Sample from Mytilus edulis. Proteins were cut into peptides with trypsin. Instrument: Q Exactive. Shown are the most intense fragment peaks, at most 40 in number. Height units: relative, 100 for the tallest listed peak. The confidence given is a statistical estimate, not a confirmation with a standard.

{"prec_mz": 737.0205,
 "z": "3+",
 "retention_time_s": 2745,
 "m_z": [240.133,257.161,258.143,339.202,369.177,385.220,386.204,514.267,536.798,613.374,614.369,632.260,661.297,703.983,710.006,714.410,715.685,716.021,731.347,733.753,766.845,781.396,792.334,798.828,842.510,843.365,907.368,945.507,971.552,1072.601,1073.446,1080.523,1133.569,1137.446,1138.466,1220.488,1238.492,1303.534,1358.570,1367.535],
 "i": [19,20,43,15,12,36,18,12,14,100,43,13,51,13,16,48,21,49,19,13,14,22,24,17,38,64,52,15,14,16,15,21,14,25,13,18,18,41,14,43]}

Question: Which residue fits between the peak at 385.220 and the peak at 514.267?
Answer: With a residue mass of 129.043, glutamate (E) matches the gap of 129.047.

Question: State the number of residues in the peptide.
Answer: Residue count: 18.

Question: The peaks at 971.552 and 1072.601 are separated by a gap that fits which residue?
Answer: gap=101.049; residue=threonine (T); residue mass=101.048

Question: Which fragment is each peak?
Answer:
613.374  y5
843.365  b7-CH4SO
907.368  b7
661.297  b5
716.021  precursor-CH4SO 3+ iso1
714.410  y6
1367.535  b11
258.143  y2-NH3
842.510  y7
385.220  b3
1137.446  b9
792.334  b6
715.685  precursor-CH4SO 3+
257.161  y2-H2O
731.347  precursor-NH3 3+
386.204  y3-NH3
1220.488  b10-H2O
1238.492  b10
1072.601  y9
339.202  PLQ internal
971.552  y8
536.798  y9 2+
514.267  b4

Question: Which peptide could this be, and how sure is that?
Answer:
- IRDEM[Oxidation]MDTETEKTPLQQK 95%

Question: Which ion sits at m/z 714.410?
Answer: m/z 714.410 represents y6, namely the last 6 residues (TPLQQK), charge 1+.